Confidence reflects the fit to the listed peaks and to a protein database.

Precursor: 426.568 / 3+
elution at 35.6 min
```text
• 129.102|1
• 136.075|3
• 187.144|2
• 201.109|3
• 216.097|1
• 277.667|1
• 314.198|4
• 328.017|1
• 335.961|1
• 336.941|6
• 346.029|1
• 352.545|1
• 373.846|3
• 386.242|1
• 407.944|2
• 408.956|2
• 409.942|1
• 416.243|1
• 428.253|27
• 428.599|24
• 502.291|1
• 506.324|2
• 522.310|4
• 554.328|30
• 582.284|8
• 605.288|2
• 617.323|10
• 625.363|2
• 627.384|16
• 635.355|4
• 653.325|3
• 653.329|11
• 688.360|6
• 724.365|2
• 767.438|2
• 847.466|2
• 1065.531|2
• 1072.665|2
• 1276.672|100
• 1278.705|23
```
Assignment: AEAAPAAAAPAPAAK, 90%
Calculated monoisotopic mass: 1276.6776 Da
Backbone bonds with an ion: 5 of 14
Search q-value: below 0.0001
Stretches of unproven order: A1-A6, P10-A11, P12-K15
Explained peaks:
129.102  y1-H2O
277.667  y6²⁺
386.242  y4
554.328  y6
582.284  b7
625.363  y7
653.325  b8
724.365  b9
767.438  y9

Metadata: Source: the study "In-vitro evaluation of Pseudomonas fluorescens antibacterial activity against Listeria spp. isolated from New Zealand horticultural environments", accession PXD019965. Sample source (organism): Pseudomonas fluorescens. Proteolysis was carried out with trypsin. The mass spectrometer was TripleTOF 6600.